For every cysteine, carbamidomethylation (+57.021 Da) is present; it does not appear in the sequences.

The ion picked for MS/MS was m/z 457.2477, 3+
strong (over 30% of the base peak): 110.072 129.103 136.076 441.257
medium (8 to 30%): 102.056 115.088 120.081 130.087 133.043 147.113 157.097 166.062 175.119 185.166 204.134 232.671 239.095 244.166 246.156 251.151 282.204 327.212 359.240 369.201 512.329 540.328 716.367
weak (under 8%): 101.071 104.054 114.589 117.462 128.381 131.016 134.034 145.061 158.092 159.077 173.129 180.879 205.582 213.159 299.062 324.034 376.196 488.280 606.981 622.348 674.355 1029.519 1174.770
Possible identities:
1) RGLNVNNNEIAR	very high, 99%
Modified residues: none | Formula: C55H96N22O19 | Calculated mass: 1368.7222 Da | Intensity explained: 23% | Bond coverage: 8 of 11 | Source protein: Coronin (RRG08_045481, A0AAE1ADU9) | Position in protein: 319-330 | Precursor neutral mass: 1368.721 Da
Fragment annotation: imm. E at 102.056; y1-NH3 at 158.092; y1 at 175.119; y2 at 246.156; b3 at 327.212; y3 at 359.240; b7-NH3++ at 376.196; b4 at 441.257; y4 at 488.280; a5 at 512.329; b5 at 540.328; y6 at 716.367

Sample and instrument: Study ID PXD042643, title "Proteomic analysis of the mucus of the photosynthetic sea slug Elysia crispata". Source species: Elysia crispata. Mucus extracted in Tris/urea/SDS buffer, reduced, alkylated, acetone-precipitated; SDS-PAGE, in-gel trypsin digestion; nanoLC (EASY-Spray C18, 120 min gradient) on Q Exactive Orbitrap MS/MS. Conditions of this sample: material: mucus; time: adult. The protease here was trypsin. The instrument in this experiment was Q Exactive; ions were fragmented by HCD.